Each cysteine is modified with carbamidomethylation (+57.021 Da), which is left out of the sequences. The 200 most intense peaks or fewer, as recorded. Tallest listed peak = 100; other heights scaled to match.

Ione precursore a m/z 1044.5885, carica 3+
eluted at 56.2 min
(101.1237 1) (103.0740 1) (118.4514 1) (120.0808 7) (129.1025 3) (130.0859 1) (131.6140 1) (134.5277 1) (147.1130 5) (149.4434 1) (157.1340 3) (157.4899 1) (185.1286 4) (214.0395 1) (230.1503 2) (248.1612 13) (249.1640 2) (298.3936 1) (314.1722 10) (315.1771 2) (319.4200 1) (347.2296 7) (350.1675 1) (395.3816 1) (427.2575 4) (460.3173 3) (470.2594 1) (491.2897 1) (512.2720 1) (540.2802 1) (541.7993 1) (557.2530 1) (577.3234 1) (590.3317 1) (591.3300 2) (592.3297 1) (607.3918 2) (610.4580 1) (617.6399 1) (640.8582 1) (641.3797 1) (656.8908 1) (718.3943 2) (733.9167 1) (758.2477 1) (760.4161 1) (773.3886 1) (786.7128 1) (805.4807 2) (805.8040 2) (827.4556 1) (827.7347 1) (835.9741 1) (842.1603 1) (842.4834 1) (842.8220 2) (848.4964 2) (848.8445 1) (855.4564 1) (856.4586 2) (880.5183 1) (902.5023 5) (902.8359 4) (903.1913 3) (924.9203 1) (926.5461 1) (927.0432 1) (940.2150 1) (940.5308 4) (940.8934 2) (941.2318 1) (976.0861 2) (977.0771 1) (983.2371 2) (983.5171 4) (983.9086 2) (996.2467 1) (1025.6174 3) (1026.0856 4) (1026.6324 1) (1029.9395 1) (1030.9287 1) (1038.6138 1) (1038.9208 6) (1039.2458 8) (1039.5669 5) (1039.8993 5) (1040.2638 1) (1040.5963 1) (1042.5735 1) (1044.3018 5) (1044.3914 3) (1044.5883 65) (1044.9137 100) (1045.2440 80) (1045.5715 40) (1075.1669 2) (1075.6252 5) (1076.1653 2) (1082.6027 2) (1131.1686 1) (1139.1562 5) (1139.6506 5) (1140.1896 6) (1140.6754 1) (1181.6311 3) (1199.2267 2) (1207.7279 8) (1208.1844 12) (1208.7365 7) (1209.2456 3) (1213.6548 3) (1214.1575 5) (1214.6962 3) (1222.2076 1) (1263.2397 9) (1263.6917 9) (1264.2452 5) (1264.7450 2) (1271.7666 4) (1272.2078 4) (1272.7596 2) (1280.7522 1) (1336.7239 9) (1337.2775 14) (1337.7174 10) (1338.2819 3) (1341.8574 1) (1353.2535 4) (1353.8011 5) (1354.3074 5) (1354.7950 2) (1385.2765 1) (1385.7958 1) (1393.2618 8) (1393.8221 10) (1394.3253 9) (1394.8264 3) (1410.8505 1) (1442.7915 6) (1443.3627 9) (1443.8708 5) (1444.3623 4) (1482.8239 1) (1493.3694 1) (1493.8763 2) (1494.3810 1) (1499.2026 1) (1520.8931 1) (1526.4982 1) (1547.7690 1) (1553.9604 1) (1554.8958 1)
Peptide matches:
- ALEIYQHQVVVANILESRQSFVFIVTK | fairly high, 90%
Modifications: none
Formula: C145H231N37O40
Calculated mass: 3130.7179 Da
Mass error: +8.2 ppm
Intensity explained: 60%
Backbone bonds with an ion: 15 of 26
Observed mass: 3130.744 Da
Order taken from the database: A1-L2, A12-F21
Fragment assignments:
120.0808	F immonium
129.1025	y1-H2O
130.0859	y1-NH3
147.1130	y1
157.1340	a2
185.1286	b2
230.1503	y2-H2O
248.1612	y2
249.1640	y2 13C
314.1722	b3
315.1771	b3 13C
347.2296	y3
427.2575	b4
460.3173	y4
470.2594	internal-NILE
557.2530	internal-YQHQ
590.3317	b5
591.3300	b10++
607.3918	y5
640.8582	b11++
718.3943	b6
855.4564	b7
902.5023	b16-NH3++
983.5171	b8
1038.9208	precursor-NH3+++
1044.5883	precursor+++
1044.9137	precursor+++ 13C
1045.2440	precursor+++ 13C2
1045.5715	precursor+++ 13C3
1139.1562	y20++
1139.6506	y20++ 13C
1181.6311	b10
1213.6548	b21++
1214.1575	b21++ 13C
1263.6917	b11-NH3
1336.7239	b23++
1353.2535	y23++
1393.2618	b24++
1442.7915	b25++

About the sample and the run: Source species: Homo sapiens. Enzyme: trypsin. The fragmentation method was HCD.